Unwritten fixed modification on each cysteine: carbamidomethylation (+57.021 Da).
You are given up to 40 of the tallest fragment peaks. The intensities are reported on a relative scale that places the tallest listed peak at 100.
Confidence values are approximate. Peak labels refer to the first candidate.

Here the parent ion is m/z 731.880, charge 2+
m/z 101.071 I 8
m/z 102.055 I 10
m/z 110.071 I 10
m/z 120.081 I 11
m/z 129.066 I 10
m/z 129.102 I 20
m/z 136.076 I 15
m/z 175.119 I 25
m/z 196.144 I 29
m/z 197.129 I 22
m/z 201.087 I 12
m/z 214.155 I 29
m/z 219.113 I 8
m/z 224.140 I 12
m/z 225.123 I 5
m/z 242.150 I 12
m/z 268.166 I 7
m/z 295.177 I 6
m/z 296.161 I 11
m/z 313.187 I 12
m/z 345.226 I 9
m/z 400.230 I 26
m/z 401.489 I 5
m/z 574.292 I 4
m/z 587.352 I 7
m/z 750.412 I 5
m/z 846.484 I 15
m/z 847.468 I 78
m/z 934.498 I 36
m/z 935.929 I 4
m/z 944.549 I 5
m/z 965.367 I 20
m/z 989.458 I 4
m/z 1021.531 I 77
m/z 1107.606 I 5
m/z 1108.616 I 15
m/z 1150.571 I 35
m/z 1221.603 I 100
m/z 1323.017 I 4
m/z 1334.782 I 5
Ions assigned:
- y1 +R, 175.119
- y3 +AV, 345.226
- y5 +LE, 587.352
- y6 +Y, 750.412
- y7 +P, 847.468
- y8 +S, 934.498
- y9 +S, 1021.531
- y10 +E, 1150.571
- y11 +A, 1221.603
- b2 +QL, 242.150
- b3 +A, 313.187
- b2-18, 224.140
- b2-17, 225.123
- b3-18, 295.177
- b3-17, 296.161
- a1, 101.071
- a2, 214.155
- int AE, 201.087
- imm(E), 102.055
- imm(Y), 136.076
Candidates:
1. QLAESSPYLEAVR	99%
Calculated mass: 1461.7464 Da | Matched intensity: 69% | Bond coverage: 9 of 12 | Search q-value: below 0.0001 | Measured neutral mass: 1461.745 Da | Residues the ladder does not order: Q1-L2, L9-E10, A11-V12

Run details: The sample is from Schistosoma mansoni. Recorded for this sample: material: esophageal fragment; time: adult, 45 days after mouse infection. Proteins were proteolysed with trypsin.